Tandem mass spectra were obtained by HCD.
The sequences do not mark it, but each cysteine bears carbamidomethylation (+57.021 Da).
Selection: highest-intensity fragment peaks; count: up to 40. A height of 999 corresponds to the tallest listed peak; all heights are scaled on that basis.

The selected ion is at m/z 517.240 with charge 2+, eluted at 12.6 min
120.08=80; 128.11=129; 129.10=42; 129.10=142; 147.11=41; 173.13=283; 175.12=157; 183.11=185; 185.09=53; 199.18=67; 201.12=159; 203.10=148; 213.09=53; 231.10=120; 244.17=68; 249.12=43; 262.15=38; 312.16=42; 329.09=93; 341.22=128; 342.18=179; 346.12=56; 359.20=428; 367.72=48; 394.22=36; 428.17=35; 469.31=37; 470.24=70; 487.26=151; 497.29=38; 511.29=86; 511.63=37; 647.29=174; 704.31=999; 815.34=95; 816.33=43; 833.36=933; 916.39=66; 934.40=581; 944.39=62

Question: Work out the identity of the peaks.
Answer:
mz,ion
175.12,y1+
262.15,y2+
359.20,y3+
487.26,y4+
647.29,y5+
704.31,y6+
833.36,y7+
934.40,y8+
201.12,b2+
342.18,y3-NH3+
470.24,y4-NH3+
815.34,y7-H2O+
816.33,y7-NH3+
916.39,y8-H2O+
183.11,b2-H2O+
312.16,b3-H2O+
173.13,a2+
185.09,internal PS
203.10,internal TE-CO
213.09,internal TE-H2O
231.10,internal TE
346.12,internal GCQ

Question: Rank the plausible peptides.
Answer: VTEGCQPSR 0.99

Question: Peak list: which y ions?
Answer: y1, y2, y3, y4, y5, y6, y7 and y8.

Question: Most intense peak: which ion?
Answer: m/z 704.31 is y6+: the last 6 residues (GCQPSR), charge 1+.